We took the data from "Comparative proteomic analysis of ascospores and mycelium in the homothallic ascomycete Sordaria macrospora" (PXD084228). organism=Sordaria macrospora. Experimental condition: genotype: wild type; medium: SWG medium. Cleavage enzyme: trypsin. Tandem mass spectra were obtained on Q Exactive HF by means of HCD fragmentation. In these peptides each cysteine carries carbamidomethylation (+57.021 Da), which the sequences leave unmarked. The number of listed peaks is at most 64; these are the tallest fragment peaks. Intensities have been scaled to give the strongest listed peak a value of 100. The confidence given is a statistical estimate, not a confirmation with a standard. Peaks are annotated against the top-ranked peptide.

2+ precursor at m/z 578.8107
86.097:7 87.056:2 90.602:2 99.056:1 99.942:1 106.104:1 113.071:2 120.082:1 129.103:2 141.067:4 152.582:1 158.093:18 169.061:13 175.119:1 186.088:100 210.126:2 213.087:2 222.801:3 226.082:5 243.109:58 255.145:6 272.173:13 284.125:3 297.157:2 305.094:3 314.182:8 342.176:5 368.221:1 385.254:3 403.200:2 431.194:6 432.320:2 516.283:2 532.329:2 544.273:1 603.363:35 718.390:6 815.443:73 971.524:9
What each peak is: immonium L/I = 86.097 | a1 = 87.056 | immonium F = 120.082 | a2 = 158.093 | b2-NH3 = 169.061 | y1 = 175.119 | b2 = 186.088 | int PD = 213.087 | b3-NH3 = 226.082 | b3 = 243.109 | y2-NH3 = 255.145 | y2 = 272.173 | int PDA = 284.125 | a4 = 314.182 | b4 = 342.176 | y3 = 385.254 | int PDAF = 431.194 | y4 = 532.329 | y5 = 603.363 | y6 = 718.390 | y7 = 815.443
Peptide: NAGVPDAFIPR
Est. probability: 0.99
Precursor mass error: +2.8 ppm
Share of listed intensity explained: 90%
Cleavages seen: 9 of 10
Observed mass: 1155.607 Da
Order taken from the database: N1-A2